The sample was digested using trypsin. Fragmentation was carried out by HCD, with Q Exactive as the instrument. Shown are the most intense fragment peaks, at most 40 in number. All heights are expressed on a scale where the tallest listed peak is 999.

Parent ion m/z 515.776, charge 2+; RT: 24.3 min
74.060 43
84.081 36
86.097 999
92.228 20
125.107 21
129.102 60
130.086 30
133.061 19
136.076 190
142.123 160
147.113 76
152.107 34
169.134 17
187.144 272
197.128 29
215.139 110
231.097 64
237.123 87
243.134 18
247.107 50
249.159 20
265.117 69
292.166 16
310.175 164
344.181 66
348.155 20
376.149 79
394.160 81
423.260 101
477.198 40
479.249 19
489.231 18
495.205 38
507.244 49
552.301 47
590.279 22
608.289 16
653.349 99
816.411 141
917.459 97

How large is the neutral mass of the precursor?
It is 1029.537 Da, since (m/z − 1.00728) × 2 gives that value.

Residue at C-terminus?
K (lysine).

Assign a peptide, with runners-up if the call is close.
ITYTELYK (very high)

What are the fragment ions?
147.113,y1
310.175,y2
423.260,y3
552.301,y4
653.349,y5
816.411,y6
917.459,y7
215.139,b2
479.249,b4
608.289,b5
129.102,y1-H2O
130.086,y1-NH3
292.166,y2-H2O
197.128,b2-H2O
590.279,b5-H2O
187.144,a2
231.097,TE internal
237.123,TY-CO internal
243.134,EL internal
247.107,TY-H2O internal
265.117,TY internal
344.181,TEL internal
376.149,YTE-H2O internal
394.160,YTE internal
495.205,TYTE internal
507.244,YTEL internal
74.060,immonium T
84.081,immonium K-NH3
86.097,immonium L/I
136.076,immonium Y

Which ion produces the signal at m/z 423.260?
Identity of m/z 423.260: y3 - the last 3 residues (LYK), charge 1+.

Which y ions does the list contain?
y1, y2, y3, y4, y5, y6 and y7.

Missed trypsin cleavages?
No.

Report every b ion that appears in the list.
b2, b4 and b5.